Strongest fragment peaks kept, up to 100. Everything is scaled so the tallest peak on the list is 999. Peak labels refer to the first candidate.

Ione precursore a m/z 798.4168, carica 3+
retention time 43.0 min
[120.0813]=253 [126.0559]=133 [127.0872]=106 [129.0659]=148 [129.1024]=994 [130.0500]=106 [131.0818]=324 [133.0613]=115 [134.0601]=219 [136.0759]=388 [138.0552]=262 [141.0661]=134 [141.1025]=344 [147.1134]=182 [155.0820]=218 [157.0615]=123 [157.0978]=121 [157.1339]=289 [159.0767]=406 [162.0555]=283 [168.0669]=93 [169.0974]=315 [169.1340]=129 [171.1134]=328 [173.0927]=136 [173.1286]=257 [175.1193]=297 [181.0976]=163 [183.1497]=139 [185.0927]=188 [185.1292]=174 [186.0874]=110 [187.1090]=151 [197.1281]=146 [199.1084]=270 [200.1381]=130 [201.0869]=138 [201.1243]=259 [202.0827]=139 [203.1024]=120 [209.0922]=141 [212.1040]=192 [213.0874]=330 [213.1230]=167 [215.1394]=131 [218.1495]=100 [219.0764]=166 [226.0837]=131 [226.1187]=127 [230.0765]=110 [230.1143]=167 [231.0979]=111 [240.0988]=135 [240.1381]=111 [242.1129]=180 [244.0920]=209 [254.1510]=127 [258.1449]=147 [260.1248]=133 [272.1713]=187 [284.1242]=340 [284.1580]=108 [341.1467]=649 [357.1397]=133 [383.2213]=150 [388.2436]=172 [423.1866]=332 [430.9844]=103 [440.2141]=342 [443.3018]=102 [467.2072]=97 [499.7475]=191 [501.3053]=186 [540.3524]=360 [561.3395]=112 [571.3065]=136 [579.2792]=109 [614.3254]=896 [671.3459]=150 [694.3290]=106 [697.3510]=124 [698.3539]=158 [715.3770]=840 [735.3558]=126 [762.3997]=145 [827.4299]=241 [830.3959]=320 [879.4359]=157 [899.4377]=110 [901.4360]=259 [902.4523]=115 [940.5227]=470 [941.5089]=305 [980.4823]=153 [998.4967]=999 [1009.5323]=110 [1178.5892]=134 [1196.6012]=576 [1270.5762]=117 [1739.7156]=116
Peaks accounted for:
| m/z | ion |
|---|---|
| 131.08 | a2 |
| 141.07 | b2-H2O |
| 159.08 | b2 |
| 175.12 | y1 |
| 240.14 | b3-H2O |
| 242.11 | internal PSG |
| 258.14 | b3 |
| 260.12 | internal STA |
| 272.17 | y2 |
| 284.12 | internal PAD |
| 341.15 | internal PDQ |
| 440.21 | internal VPDQ |
| 499.75 | y10++ |
| 614.33 | y6 |
| 697.35 | b7 |
| 698.35 | y7-NH3 |
| 715.38 | y7 |
| 830.40 | y8 |
| 901.44 | y9 |
| 980.48 | y10-H2O |
| 998.50 | y10 |
| 1178.59 | y12-H2O |
| 1196.60 | y12 |
Leading candidate: SAVPDQVKSTALPTPADTPSGTPR
Estimated confidence: 90%
Not ruled out: none found
PTMs: none; Molecular formula: C102H169N29O37; Theoretical neutral mass: 2392.2234 Da; Explained intensity: 35%; Bond coverage: 11 of 23; From protein: Choline-sulfatase (IFM60648_08308, A0ABQ1AUB2); Residues whose order the peaks leave open: S1-A2, P4-V7, K8-L12, P13-T14, P19-T22

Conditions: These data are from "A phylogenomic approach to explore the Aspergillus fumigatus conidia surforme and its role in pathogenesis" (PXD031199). Trypsin shaving of the conidial surface of four Aspergillus species (A. fumigatus, A. fischeri, A. oerlinghausenensis, A. lentulus) in resting and swollen (4 h germinated) conidia. The aim is to find surface proteins unique to A. fumigatus. Three biological replicates per species. Sample details: material: conidial surface peptides (trypsin shaving); medium: potato dextrose agar. Digestion of the proteins employed trypsin. Acquisition instrument: Q Exactive HF.